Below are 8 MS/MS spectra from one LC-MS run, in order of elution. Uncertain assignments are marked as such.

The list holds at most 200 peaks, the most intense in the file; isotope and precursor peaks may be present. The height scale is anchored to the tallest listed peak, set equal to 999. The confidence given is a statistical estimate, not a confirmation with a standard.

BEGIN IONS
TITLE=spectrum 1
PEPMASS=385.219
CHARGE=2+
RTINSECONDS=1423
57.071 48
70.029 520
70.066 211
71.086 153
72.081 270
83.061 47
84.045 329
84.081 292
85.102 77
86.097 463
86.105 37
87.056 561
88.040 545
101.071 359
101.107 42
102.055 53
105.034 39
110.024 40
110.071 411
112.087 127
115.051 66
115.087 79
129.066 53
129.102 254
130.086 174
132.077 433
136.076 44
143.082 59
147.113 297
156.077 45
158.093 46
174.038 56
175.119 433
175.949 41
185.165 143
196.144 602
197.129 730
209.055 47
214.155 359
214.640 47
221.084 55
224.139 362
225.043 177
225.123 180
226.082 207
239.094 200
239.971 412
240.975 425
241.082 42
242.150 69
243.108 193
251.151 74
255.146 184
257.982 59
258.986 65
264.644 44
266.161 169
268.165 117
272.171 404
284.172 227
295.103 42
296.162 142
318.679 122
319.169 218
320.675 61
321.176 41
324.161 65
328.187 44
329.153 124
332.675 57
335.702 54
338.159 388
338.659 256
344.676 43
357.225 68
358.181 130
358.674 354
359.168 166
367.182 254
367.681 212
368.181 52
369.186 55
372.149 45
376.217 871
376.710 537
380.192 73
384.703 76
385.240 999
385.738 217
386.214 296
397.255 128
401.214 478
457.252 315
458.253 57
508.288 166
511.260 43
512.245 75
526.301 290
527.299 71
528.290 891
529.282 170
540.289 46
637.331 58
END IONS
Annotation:
- Imm-P, 70.066
- Imm-Q-NH3, 84.045
- Imm-L/I, 86.097
- Imm-N, 87.056
- a1, 101.071
- Imm-R-NH3, 112.087
- y1-NH3, 158.093
- y1, 175.119
- a2, 214.155
- b2-H2O, 224.139
- b2-NH3, 225.123
- b2, 242.150
- y2-NH3, 255.146
- y2, 272.171
- b3-NH3, 296.162
- y3-NH3, 369.186
- parent-H2O²⁺, 376.217
- parent-NH3²⁺, 376.710
- y4, 457.252
- y4+i, 458.253
- y5-NH3, 511.260
- y5, 528.290
Call: QLAANPR (confidence 0.90)
Modifications: none
Bonds covered: 4 of 6
Protein match: Pyridoxine/pyridoxamine 5'-phosphate oxidase (pdxH, Q9I4S5)

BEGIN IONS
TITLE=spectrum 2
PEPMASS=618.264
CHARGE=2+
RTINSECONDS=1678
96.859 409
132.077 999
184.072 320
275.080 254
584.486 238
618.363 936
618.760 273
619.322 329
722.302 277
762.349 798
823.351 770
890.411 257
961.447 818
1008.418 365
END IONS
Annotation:
- b2, 275.080
- y6, 762.349
- y7, 890.411
- y8, 961.447
Call: NC(cam)AQSEAHYR (confidence 0.90)
Modifications: carbamidomethylation on C2
Bonds covered: 3 of 9
Protein match: Outer membrane lipoprotein Blc (blc, Q9HU76)

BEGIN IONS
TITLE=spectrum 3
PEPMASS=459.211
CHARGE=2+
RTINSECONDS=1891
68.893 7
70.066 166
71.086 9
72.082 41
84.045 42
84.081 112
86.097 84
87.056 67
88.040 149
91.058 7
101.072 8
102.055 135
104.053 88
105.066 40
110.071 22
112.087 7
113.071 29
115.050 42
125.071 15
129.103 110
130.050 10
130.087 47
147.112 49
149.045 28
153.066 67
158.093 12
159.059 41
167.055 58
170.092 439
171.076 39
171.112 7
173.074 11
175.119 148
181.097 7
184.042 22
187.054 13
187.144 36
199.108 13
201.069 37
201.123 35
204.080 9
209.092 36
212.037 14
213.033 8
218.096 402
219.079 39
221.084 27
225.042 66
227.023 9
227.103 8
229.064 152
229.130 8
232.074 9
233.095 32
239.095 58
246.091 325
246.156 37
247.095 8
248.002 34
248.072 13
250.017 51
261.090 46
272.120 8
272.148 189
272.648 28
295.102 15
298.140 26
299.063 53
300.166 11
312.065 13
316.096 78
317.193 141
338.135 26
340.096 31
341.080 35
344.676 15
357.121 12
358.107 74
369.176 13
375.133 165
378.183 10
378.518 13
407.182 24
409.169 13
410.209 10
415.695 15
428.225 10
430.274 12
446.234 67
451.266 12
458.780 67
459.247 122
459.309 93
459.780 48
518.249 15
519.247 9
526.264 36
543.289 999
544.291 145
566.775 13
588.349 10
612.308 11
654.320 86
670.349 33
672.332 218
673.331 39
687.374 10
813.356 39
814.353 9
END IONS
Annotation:
- Imm-P, 70.066
- Imm-E-H2O, 84.045
- a1, 87.056
- Imm-E, 102.055
- Imm-M, 104.053
- Imm-R-NH3, 112.087
- y1-NH3, 158.093
- y1, 175.119
- int. EP-CO, 199.108
- int. EP-H2O, 209.092
- a2, 218.096
- int. EP, 227.103
- b2-NH3, 229.064
- y2-NH3, 229.130
- int. ME-CO, 233.095
- b2, 246.091
- y2, 246.156
- b2+i, 247.095
- int. ME, 261.090
- y5²⁺, 272.148
- y5²⁺+i, 272.648
- int. PEA, 298.140
- y3-NH3, 300.166
- y3, 317.193
- b3-H2O, 357.121
- b3-NH3, 358.107
- int. PEAA, 369.176
- b3, 375.133
- y4-H2O, 428.225
- y4, 446.234
- y5-NH3, 526.264
- y5, 543.289
- y5+i, 544.291
- y6-H2O, 654.320
- y6, 672.332
- y6+i, 673.331
Call: NMEPEAAR (confidence 0.99)
Modifications: none
Bonds covered: 6 of 7
Protein match: Outer membrane protein assembly factor BamD (bamD, P33641)

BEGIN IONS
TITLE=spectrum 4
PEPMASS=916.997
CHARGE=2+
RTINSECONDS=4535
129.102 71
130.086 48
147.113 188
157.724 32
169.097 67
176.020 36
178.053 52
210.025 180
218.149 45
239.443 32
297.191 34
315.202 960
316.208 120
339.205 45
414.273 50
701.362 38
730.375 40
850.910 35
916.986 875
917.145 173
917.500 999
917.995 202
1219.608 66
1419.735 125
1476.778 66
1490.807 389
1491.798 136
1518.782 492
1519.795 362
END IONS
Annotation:
- y1-H2O, 129.102
- y1-NH3, 130.086
- y1, 147.113
- int. PA, 169.097
- y2, 218.149
- y3-H2O, 297.191
- y3, 315.202
- y3+i, 316.208
- b4-H2O, 339.205
- y4, 414.273
- b14-H2O²⁺, 701.362
- y14-NH3²⁺, 730.375
- b12, 1219.608
- b14, 1419.735
- y14, 1476.778
- b15, 1518.782
- b15+i, 1519.795
Call: AATLNAATGRYEVTVPAK (confidence 0.90)
Modifications: none
Bonds covered: 6 of 17
Protein match: Pyocin protein (PA3866, Q9HXE0)

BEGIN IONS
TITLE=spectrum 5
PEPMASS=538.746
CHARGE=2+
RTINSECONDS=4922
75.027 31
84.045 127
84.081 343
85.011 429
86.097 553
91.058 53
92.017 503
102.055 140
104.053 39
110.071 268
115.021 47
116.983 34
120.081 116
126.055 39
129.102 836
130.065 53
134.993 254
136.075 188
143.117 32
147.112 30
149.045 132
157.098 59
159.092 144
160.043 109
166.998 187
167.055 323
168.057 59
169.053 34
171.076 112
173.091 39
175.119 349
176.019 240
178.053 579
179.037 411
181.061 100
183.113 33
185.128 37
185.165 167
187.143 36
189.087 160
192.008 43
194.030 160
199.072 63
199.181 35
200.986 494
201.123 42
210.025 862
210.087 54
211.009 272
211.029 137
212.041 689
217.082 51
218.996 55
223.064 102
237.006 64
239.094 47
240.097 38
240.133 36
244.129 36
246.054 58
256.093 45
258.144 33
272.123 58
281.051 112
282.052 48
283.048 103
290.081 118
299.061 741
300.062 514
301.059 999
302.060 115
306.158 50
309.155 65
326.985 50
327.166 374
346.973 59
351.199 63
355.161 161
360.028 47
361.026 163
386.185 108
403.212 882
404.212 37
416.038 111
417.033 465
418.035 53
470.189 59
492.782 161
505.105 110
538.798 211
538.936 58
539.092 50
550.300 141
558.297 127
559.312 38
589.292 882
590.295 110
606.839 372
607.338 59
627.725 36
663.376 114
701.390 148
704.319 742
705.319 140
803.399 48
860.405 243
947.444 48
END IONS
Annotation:
- Imm-E-H2O, 84.045
- a1, 102.055
- Imm-M, 104.053
- Imm-W, 159.092
- y1, 175.119
- a2, 189.087
- b2-H2O, 199.072
- b2, 217.082
- int. SGV, 244.129
- b3-H2O, 256.093
- int. GVD, 272.123
- y2, 306.158
- b4-H2O, 355.161
- y3-NH3, 386.185
- y3, 403.212
- y3+i, 404.212
- b5-H2O, 470.189
- y4, 589.292
- y4+i, 590.295
- y5, 704.319
- y5+i, 705.319
- y7, 860.405
- y8, 947.444
Call: ESGVDWPMR (confidence 0.99)
Modifications: none
Bonds covered: 7 of 8
Protein match: Phosphoenolpyruvate carboxylase (ppc, Q9HXV3)

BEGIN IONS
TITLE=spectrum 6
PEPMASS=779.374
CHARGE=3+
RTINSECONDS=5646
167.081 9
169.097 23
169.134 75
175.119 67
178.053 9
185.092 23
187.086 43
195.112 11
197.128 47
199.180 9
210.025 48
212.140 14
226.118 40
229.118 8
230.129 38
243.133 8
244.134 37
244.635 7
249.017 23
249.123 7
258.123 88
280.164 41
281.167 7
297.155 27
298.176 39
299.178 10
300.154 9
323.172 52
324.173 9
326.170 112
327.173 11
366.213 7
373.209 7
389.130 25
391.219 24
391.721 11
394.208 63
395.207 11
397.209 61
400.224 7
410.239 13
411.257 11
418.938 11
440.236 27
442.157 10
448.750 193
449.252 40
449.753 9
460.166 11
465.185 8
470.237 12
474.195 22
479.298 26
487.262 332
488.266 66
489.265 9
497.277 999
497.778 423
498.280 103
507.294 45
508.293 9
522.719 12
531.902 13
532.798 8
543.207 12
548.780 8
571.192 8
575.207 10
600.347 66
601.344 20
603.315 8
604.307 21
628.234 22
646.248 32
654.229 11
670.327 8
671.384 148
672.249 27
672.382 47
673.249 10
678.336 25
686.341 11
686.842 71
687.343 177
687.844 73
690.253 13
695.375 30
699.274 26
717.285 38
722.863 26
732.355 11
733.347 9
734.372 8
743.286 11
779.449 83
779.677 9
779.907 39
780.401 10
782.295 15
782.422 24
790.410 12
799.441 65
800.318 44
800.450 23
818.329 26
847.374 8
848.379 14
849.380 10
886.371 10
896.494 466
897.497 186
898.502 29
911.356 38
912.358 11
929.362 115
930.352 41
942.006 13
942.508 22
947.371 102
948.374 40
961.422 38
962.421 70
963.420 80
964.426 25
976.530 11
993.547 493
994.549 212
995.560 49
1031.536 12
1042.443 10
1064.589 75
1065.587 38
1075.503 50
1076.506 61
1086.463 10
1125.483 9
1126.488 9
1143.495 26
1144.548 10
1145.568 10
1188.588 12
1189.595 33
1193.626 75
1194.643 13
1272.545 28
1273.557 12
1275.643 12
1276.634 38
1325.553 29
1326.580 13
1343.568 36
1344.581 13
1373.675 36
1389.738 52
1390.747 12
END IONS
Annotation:
- int. AP, 169.097
- int. PV-CO, 169.134
- y1, 175.119
- int. PP, 195.112
- int. PV, 197.128
- int. PQ, 226.118
- int. VE, 229.118
- a2, 230.129
- y5²⁺, 244.134
- y5²⁺+i, 244.635
- b2, 258.123
- int. PQA, 297.155
- int. VEA, 300.154
- int. PPQ, 323.172
- int. PPQ+i, 324.173
- int. EPV, 326.170
- int. EPV+i, 327.173
- int. TDGD, 389.130
- y8-H2O²⁺, 391.219
- y8-H2O²⁺+i, 391.721
- int. APPQ, 394.208
- int. PVEA, 397.209
- y8²⁺, 400.224
- int. PQAL, 410.239
- y9-NH3²⁺, 440.236
- y9²⁺, 448.750
- y9²⁺+i, 449.252
- y9²⁺+2i, 449.753
- y5-NH3, 470.237
- b4, 474.195
- y5, 487.262
- y5+i, 488.266
- y5+2i, 489.265
- y10²⁺, 497.277
- y10²⁺+i, 497.778
- y10²⁺+2i, 498.280
- int. PPQAL, 507.294
- int. PPQAL+i, 508.293
- y11²⁺, 532.798
- y6, 600.347
- b6-H2O, 628.234
- b6, 646.248
- y7, 671.384
- y7+i, 672.382
- y14²⁺, 695.375
- b7-H2O, 699.274
- b7, 717.285
- y8-NH3, 782.422
- y8, 799.441
- b8-H2O, 800.318
- y8+i, 800.450
- b8, 818.329
- y9, 896.494
- y9+i, 897.497
- y9+2i, 898.502
- b9-H2O, 929.362
- b9, 947.371
- b9+i, 948.374
- y10-NH3, 976.530
- y10, 993.547
- y10+i, 994.549
- y10+2i, 995.560
- y11, 1064.589
- y11+i, 1065.587
- b11-H2O, 1125.483
- b11-H2O+i, 1126.488
- b11, 1143.495
- y12, 1193.626
- b12, 1272.545
- b12+i, 1273.557
- b13-H2O, 1325.553
- b13, 1343.568
- b13+i, 1344.581
- y14, 1389.738
- y14+i, 1390.747
Call: AWTDGDATEPVEAPPQALPGSAR (confidence 0.99)
Modifications: none
Bonds covered: 15 of 22
Protein match: Pyochelin synthetase PchF (pchF, Q9HWG4)

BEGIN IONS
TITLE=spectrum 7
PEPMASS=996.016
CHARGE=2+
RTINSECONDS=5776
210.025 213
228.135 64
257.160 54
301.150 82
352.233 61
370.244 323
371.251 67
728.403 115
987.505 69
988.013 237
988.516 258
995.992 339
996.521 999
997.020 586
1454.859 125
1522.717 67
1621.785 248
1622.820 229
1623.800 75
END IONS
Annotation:
- int. VQ, 228.135
- b3, 257.160
- b4-H2O, 352.233
- b4, 370.244
- b4+i, 371.251
- y6, 728.403
- parent-NH3²⁺, 987.505
- y14, 1621.785
Call: AGKLPTFDASQFPEVQQK (confidence 0.60); or something unlisted (confidence 0.40)

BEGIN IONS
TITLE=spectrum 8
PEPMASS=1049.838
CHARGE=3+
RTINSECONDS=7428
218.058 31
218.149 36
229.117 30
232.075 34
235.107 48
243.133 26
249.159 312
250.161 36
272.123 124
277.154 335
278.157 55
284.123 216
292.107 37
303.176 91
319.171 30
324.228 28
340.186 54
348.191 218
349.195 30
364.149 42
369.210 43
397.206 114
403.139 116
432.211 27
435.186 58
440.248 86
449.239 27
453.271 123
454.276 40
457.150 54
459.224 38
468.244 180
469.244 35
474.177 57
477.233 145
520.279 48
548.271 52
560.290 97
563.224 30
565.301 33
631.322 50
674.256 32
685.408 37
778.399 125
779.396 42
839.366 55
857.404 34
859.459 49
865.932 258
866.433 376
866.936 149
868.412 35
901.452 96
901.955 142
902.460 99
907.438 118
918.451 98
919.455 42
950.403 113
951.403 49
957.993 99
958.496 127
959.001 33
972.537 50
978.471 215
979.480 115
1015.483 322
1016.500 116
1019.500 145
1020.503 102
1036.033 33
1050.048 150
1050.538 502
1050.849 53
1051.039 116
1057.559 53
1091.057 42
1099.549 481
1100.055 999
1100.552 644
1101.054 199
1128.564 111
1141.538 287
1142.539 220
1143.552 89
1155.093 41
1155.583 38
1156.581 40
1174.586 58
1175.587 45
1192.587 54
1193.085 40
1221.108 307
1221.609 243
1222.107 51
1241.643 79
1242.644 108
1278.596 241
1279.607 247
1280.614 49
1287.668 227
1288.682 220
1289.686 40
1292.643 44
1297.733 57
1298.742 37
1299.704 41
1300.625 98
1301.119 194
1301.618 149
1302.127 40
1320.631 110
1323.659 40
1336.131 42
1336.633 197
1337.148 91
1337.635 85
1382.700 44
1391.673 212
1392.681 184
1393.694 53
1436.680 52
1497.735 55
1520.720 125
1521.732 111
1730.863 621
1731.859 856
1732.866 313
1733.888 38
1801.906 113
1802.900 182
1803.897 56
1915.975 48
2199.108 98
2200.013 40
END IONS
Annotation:
- a2, 249.159
- a2+i, 250.161
- int. AEA, 272.123
- b2, 277.154
- b2+i, 278.157
- int. PAD, 284.123
- y2, 303.176
- int. PLE, 340.186
- b3, 348.191
- b3+i, 349.195
- int. YAE, 364.149
- int. PADL, 397.206
- int. C(cam)GGQ, 403.139
- int. YAEA, 435.186
- a4, 449.239
- int. PLEL, 453.271
- int. PLEL+i, 454.276
- b4-H2O, 459.224
- int. PADLA, 468.244
- int. PADLA+i, 469.244
- b4, 477.233
- b5, 548.271
- y4, 560.290
- y5, 631.322
- y6, 778.399
- y6+i, 779.396
- y14²⁺, 865.932
- y14²⁺+i, 866.433
- y14²⁺+2i, 866.936
- y15²⁺, 901.452
- y15²⁺+i, 901.955
- y15²⁺+2i, 902.460
- y7, 907.438
- b9, 950.403
- b9+i, 951.403
- y16²⁺, 957.993
- y16²⁺+i, 958.496
- y16²⁺+2i, 959.001
- y8, 978.471
- y8+i, 979.480
- y19²⁺, 1099.549
- y19²⁺+i, 1100.055
- y19²⁺+2i, 1100.552
- y19²⁺+3i, 1101.054
- y9, 1141.538
- y9+i, 1142.539
- y9+2i, 1143.552
- y10, 1278.596
- y10+i, 1279.607
- y10+2i, 1280.614
- y23²⁺, 1300.625
- y23²⁺+i, 1301.119
- y23²⁺+2i, 1301.618
- y23²⁺+3i, 1302.127
- y24²⁺, 1336.131
- y11, 1391.673
- y11+i, 1392.681
- y11+2i, 1393.694
- y12, 1520.720
- y12+i, 1521.732
- y14, 1730.863
- y14+i, 1731.859
- y14+2i, 1732.866
- y15, 1801.906
- y15+i, 1802.900
- y15+2i, 1803.897
Call: LYAEAC(cam)GGQPADLAPLELHYAEFAAWQR (confidence 0.99)
Modifications: carbamidomethylation on C6
Bonds covered: 18 of 27
Protein match: PvdL (pvdL, Q9I157)

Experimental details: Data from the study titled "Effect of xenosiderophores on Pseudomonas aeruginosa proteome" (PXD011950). The sample is from Pseudomonas aeruginosa PAO1. The sample: strain: PAO1; material: cell lysate; medium: iron-starvation medium. Enzymatic digestion was performed using trypsin. Instrument: Q Exactive.